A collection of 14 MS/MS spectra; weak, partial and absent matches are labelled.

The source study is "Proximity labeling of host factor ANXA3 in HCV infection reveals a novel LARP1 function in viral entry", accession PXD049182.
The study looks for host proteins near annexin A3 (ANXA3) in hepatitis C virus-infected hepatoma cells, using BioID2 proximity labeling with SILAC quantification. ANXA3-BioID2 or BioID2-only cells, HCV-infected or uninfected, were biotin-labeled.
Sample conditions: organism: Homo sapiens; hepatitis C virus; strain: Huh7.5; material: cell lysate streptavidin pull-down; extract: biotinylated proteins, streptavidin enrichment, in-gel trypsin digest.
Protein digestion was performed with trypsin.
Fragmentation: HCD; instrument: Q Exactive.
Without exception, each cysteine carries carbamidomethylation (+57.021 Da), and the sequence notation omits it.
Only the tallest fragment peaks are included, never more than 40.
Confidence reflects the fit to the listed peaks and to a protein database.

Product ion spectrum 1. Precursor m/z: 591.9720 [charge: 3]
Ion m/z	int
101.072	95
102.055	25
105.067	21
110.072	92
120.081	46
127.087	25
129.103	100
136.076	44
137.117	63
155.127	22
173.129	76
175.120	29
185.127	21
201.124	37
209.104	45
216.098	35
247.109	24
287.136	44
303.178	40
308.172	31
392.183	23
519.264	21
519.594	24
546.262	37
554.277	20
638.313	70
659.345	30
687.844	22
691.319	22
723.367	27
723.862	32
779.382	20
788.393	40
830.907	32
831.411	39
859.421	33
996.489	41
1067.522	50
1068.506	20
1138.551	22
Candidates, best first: {"ISQAVHAAHAEINEAGR": "99%"}
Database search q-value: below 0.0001
Annotation:
  175.120 y1
  303.178 y3
  546.262 y5
  659.345 y6
  788.393 y7
  859.421 y8
  996.489 y9
  1067.522 y10
  1138.551 y11
  638.313 y12 2+
  687.844 y13 2+
  723.367 y14 2+
  830.907 y16 2+
  554.277 y16 3+
  201.124 b2
  173.129 a2
  209.104 internal-HA
  216.098 internal-SQ
  287.136 internal-SQA
  308.172 internal-AVH
  101.072 immonium Q
  102.055 immonium E
  110.072 immonium H
  723.862 y14 2+ isotope
  831.411 y16 2+ isotope

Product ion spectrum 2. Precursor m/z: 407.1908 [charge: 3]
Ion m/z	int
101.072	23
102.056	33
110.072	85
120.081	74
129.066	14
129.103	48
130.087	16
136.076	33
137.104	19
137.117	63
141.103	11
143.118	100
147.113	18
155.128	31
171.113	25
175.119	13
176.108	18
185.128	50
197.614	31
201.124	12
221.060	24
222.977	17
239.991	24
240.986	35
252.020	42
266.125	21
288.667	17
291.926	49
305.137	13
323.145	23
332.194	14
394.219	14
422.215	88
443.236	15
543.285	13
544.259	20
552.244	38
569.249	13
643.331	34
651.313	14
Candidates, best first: {"APAEPQGCSFR": "50%", "MDDPQRSQNK via the M+1 peak": "5%"}
Annotation (top candidate):
  175.119 y1
  569.249 y4
  651.313 b7
  141.103 a2
  101.072 immonium Q
  102.056 immonium E
  120.081 immonium F

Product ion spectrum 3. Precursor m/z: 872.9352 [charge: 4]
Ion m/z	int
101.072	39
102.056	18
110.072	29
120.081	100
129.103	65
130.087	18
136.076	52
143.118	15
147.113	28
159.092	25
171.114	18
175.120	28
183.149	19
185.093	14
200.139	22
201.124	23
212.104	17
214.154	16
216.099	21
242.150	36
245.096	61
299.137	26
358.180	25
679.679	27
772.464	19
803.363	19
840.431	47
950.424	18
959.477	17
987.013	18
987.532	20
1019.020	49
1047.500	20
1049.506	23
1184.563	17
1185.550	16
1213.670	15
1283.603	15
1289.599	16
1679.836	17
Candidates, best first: {"IGEGM(+15.99)LADFVSQTSPM(+15.99)IPSIVVHCVNEIEQR": "90%"}
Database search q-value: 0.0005
Annotation:
  175.120 y1
  1047.500 y8
  1184.563 y9
  1283.603 y10
  1679.836 y14
  840.431 y14 2+
  1019.020 y17 2+
  679.679 y17 3+
  171.114 b2
  803.363 b8
  950.424 b9
  1049.506 b10
  143.118 a2
  185.093 internal-SP
  201.124 internal-SI
  216.099 internal-SQ
  245.096 internal-PM(+15.99)
  358.180 internal-PM(+15.99)I
  101.072 immonium Q
  102.056 immonium E
  110.072 immonium H
  120.081 immonium F

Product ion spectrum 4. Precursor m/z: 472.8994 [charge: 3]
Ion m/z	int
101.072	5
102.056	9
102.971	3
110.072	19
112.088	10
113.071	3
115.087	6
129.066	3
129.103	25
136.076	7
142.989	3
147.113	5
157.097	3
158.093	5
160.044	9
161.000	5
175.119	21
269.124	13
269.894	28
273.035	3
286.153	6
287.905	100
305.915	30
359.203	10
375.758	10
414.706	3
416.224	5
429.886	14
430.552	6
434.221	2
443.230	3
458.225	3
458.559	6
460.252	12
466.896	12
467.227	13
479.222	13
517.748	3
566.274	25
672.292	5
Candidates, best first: {"ERPSSREDTPSR": "90%"}
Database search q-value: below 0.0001
Annotation:
  175.119 y1
  359.203 y3
  460.252 y4
  517.748 y9 2+
  566.274 y10 2+
  429.886 y11 3+
  286.153 b2
  479.222 b8 2+
  158.093 y1-NH3
  443.230 y4-NH3
  269.124 b2-NH3
  102.056 a1
  466.896 p-H2O 3+
  467.227 p-NH3 3+
  672.292 internal-PSSRED
  112.088 immonium R-NH3

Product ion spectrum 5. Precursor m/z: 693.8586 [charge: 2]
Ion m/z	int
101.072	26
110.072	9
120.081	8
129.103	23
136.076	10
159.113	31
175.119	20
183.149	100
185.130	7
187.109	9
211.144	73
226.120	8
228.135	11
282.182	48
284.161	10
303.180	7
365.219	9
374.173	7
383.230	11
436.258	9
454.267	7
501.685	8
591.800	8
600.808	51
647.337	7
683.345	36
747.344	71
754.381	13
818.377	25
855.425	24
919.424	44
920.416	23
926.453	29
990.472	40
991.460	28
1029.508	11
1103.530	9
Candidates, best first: {"SVPLATAPM(+15.99)AEQR": "99%"}
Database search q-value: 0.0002
Annotation:
  175.119 y1
  303.180 y2
  747.344 y6
  374.173 y6 2+
  818.377 y7
  919.424 y8
  990.472 y9
  1103.530 y10
  600.808 y11 2+
  187.109 b2
  284.161 b3
  683.345 y6-CH4SO
  754.381 y7-CH4SO
  591.800 y11-H2O 2+
  159.113 a2
  282.182 internal-PLA
  383.230 internal-PLAT
  454.267 internal-PLATA
  101.072 immonium Q

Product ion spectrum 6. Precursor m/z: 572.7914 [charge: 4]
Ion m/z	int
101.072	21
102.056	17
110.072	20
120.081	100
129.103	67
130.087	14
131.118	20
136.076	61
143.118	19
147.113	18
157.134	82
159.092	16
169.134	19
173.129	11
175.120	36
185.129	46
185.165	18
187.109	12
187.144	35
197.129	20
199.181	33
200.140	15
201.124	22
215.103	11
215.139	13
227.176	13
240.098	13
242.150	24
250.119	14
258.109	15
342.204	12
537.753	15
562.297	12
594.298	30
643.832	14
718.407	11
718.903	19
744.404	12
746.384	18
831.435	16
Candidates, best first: {"ALLQEFDNAVLSKENHM(+15.99)QGK": "90%"}
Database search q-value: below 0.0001
Annotation:
  147.113 y1
  537.753 y9 2+
  594.298 y10 2+
  643.832 y11 2+
  185.129 b2
  129.103 y1-H2O
  130.087 y1-NH3
  187.109 y2-NH3
  562.297 y10-CH4SO 2+
  157.134 a2
  101.072 immonium Q
  102.056 immonium E
  110.072 immonium H
  120.081 immonium F

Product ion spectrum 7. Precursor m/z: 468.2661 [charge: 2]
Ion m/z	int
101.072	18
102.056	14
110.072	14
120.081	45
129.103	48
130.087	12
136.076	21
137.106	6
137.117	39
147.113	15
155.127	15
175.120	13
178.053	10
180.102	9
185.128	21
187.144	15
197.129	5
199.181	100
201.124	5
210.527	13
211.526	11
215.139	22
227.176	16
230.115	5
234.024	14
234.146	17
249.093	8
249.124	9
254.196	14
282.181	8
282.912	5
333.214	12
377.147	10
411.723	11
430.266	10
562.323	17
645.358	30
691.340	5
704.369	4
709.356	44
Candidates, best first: {"LIM(+15.99)TQVSK": "99%"}
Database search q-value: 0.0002
Annotation:
  147.113 y1
  234.146 y2
  333.214 y3
  562.323 y5
  709.356 y6
  411.723 y7 2+
  227.176 b2
  129.103 y1-H2O
  130.087 y1-NH3
  645.358 y6-CH4SO
  691.340 y6-H2O
  199.181 a2
  377.147 internal-M(+15.99)TQ
  101.072 immonium Q

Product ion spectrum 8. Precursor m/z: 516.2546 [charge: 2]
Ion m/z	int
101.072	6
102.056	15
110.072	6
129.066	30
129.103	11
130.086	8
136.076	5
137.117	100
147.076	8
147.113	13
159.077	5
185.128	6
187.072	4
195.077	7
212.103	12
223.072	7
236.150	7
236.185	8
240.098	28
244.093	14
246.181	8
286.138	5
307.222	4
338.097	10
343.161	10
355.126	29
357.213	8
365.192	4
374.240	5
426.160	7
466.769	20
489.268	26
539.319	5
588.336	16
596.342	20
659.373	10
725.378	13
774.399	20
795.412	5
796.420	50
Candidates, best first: {"EQDAVDQVK": "99%"}
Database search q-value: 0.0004
Annotation:
  147.113 y1
  246.181 y2
  374.240 y3
  489.268 y4
  588.336 y5
  659.373 y6
  774.399 y7
  129.103 y1-H2O
  130.086 y1-NH3
  357.213 y3-NH3
  240.098 b2-H2O
  355.126 b3-H2O
  426.160 b4-H2O
  102.056 a1
  286.138 internal-DAV
  343.161 internal-VDQ
  101.072 immonium Q

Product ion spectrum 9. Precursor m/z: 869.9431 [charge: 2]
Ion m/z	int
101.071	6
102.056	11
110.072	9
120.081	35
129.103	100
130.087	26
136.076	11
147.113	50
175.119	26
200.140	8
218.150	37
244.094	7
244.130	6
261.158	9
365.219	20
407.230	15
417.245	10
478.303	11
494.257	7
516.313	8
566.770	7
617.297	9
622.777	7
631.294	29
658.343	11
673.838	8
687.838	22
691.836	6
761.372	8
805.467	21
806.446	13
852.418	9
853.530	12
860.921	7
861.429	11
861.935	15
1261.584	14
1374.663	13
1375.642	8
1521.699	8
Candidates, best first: {"VKEDRFENNELFAK": "90%"}
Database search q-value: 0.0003
Annotation:
  147.113 y1
  218.150 y2
  365.219 y3
  478.303 y4
  691.836 y11 2+
  566.770 b9 2+
  1261.584 b10
  631.294 b10 2+
  1374.663 b11
  687.838 b11 2+
  761.372 b12 2+
  129.103 y1-H2O
  130.087 y1-NH3
  200.140 y2-H2O
  622.777 b10-NH3 2+
  861.429 p-NH3 2+
  244.094 internal-EN
  261.158 internal-LF
  102.056 immonium E
  120.081 immonium F
  861.935 p-NH3 2+ isotope

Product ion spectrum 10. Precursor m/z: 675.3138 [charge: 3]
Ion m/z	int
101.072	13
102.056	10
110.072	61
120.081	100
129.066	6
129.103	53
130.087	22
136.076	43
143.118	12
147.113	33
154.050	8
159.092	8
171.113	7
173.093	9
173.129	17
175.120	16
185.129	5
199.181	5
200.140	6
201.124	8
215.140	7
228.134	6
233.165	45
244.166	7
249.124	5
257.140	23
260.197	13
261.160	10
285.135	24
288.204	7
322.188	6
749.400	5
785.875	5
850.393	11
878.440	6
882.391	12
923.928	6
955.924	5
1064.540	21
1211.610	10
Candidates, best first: {"LFECDRDQM(+15.99)YYNLLK": "90%"}
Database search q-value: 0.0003
Annotation:
  147.113 y1
  260.197 y2
  244.166 y4 2+
  882.391 y13 2+
  955.924 y14 2+
  261.160 b2
  129.103 y1-H2O
  130.087 y1-NH3
  850.393 y13-CH4SO 2+
  923.928 y14-CH4SO 2+
  233.165 a2
  200.140 internal-NL-CO
  228.134 internal-NL
  101.072 immonium Q
  102.056 immonium E
  120.081 immonium F
  136.076 immonium Y

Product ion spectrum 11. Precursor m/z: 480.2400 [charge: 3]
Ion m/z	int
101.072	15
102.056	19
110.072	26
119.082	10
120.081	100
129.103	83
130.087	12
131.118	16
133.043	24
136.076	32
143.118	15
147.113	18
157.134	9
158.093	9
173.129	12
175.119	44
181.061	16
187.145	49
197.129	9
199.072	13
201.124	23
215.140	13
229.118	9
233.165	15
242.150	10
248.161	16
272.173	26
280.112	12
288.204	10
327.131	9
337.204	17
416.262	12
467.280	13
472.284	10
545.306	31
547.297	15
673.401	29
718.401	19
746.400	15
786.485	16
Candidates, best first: {"EDTCFLKEQLR": "99%"}
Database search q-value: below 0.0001
Annotation:
  175.119 y1
  288.204 y2
  416.262 y3
  545.306 y4
  673.401 y5
  337.204 y5 2+
  786.485 y6
  467.280 y7 2+
  547.297 y8 2+
  158.093 y1-NH3
  102.056 a1
  101.072 immonium Q
  120.081 immonium F
  133.043 immonium C(cam)

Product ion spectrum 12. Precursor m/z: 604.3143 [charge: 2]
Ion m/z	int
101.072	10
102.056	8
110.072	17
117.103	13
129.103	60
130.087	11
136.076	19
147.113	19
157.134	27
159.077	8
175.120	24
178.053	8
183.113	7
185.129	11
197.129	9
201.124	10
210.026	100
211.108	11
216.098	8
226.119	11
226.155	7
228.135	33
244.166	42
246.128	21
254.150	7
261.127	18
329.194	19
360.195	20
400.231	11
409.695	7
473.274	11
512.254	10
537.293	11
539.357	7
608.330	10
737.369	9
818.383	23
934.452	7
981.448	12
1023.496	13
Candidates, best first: {"AISAQEAHAPGR": "99%"}
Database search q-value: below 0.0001
Annotation:
  175.120 y1
  329.194 y3
  400.231 y4
  537.293 y5
  608.330 y6
  737.369 y7
  1023.496 y10
  512.254 y10 2+
  185.129 b2
  254.150 b3-H2O
  157.134 a2
  244.166 a3
  226.119 internal-APG
  101.072 immonium Q
  102.056 immonium E
  110.072 immonium H

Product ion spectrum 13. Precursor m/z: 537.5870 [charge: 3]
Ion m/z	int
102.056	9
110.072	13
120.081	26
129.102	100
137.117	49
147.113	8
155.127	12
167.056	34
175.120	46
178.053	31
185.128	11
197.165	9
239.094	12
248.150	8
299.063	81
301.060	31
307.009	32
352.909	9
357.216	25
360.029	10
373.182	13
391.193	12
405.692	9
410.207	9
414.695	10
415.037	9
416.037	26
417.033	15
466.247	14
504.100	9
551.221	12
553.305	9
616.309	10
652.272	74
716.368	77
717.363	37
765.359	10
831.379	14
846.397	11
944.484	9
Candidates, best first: {"RTDKDTEITCSER": "99%"}
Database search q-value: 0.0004
Annotation:
  175.120 y1
  391.193 y3
  551.221 y4
  652.272 y5
  765.359 y6
  373.182 b3
  616.309 b5
  717.363 b6
  846.397 b7
  414.695 b7-H2O 2+
  102.056 immonium E

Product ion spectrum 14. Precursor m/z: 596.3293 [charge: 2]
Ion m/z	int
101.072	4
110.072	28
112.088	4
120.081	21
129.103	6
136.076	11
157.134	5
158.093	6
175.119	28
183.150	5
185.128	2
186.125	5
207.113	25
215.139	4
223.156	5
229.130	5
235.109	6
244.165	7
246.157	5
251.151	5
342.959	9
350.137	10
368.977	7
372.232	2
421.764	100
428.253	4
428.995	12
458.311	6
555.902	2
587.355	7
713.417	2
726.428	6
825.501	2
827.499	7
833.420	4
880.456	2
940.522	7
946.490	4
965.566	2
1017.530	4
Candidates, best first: {"SFDVREVIAR": "99%"}
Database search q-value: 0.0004
Annotation:
  175.119 y1
  246.157 y2
  458.311 y4
  587.355 y5
  372.232 y6 2+
  421.764 y7 2+
  235.109 b2
  350.137 b3
  833.420 b7
  1017.530 b9
  158.093 y1-NH3
  229.130 y2-NH3
  726.428 y6-NH3
  825.501 y7-NH3
  940.522 y8-NH3
  207.113 a2
  157.134 internal-IA-CO
  185.128 internal-IA
  112.088 immonium R-NH3
  120.081 immonium F